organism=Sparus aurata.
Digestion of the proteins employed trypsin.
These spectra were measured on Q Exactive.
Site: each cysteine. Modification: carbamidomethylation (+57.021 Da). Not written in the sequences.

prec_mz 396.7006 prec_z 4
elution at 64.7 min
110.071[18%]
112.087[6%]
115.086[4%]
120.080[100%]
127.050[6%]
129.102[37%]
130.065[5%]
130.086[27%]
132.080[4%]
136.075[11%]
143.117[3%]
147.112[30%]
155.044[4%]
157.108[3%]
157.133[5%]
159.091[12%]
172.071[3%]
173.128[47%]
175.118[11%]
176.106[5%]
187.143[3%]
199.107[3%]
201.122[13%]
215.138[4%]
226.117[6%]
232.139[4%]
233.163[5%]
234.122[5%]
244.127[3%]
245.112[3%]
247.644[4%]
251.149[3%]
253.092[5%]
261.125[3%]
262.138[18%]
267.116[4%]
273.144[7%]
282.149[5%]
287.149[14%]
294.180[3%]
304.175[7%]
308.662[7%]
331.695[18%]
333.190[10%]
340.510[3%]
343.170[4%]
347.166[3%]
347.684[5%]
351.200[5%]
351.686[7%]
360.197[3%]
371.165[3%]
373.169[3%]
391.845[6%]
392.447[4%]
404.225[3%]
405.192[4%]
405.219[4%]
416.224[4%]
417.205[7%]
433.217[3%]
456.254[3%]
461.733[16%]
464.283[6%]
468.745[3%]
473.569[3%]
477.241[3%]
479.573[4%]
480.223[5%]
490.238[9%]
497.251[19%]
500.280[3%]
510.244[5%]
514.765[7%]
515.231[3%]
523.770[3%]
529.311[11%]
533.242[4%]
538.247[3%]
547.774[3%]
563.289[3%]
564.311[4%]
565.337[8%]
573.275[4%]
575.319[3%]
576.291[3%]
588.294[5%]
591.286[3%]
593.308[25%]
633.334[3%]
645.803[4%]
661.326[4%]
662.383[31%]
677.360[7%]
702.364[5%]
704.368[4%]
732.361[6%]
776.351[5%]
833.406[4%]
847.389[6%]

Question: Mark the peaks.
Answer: 112.087 is imm R-NH3, 120.080 is imm F, 129.102 is y1-H2O, 130.086 is y1-NH3, 147.112 is y1, 244.127 is y2-H2O, 245.112 is y2-NH3, 262.138 is y2, 287.149 is b2-NH3, 304.175 is b2, 343.170 is int(REG), 373.169 is y3-H2O, 405.192 is y6++, 405.219 is a3, 433.217 is b3, 456.254 is int(ALRD), 461.733 is y7++, 479.573 is y12+++, 490.238 is b4, 497.251 is y8++, 514.765 is b9-H2O++, 523.770 is b9++, 538.247 is y4, 547.774 is y9++, 563.289 is a5, 573.275 is b5-H2O, 576.291 is y10++, 588.294 is b10-H2O++, 591.286 is b5

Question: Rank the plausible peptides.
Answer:
1. FREGTALRDFEDK	high, 99%

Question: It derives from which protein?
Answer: Arachidonate lipoxygenase 3 (A0A671X3Q8), residues 106 to 118.

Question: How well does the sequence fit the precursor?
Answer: The theoretical m/z is 396.7008, which gives an error of -0.4 ppm.